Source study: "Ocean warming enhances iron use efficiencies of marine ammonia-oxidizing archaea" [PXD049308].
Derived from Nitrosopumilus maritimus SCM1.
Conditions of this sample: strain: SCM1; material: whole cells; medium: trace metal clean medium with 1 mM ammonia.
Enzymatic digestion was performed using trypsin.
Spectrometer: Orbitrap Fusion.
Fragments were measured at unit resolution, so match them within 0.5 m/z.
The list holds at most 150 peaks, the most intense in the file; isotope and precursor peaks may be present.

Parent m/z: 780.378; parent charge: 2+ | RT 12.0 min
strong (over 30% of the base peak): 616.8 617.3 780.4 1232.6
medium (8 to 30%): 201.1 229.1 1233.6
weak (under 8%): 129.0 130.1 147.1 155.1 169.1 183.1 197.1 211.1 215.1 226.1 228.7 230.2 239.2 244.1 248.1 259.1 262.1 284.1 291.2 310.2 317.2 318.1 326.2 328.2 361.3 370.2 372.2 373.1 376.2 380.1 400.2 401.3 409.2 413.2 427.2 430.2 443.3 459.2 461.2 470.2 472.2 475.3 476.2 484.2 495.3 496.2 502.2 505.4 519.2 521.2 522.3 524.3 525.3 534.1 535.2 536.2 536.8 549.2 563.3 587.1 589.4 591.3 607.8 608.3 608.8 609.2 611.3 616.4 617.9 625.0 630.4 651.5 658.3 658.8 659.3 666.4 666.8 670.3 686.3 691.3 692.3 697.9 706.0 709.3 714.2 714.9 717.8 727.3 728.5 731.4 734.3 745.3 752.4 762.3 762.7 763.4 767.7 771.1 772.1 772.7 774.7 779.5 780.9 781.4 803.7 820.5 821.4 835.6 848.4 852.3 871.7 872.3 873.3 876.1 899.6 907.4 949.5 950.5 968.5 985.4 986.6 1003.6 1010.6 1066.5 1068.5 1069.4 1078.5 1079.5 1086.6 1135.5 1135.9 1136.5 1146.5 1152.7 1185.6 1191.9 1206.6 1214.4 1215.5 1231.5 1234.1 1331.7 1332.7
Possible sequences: {"EVVPGEEEQSDITK": 0.99}
Monoisotopic mass: 1558.7362 Da; Bond coverage: 10 of 13
Ion assignments:
y1+: 147.1
y2+: 248.1
y3+: 361.3
y5+: 563.3
y7+: 820.5
y8+: 949.5
y8++: 475.3
y9+: 1078.5
y10+: 1135.5
y11+: 1232.6
y11++: 616.8
y12++: 666.4
b2+: 229.1
b3+: 328.2
b2-H2O+: 211.1
b3-H2O+: 310.2
a2+: 201.1
y7+ isotope: 821.4
y8+ isotope: 950.5
y9+ isotope: 1079.5
y11+ isotope: 1233.6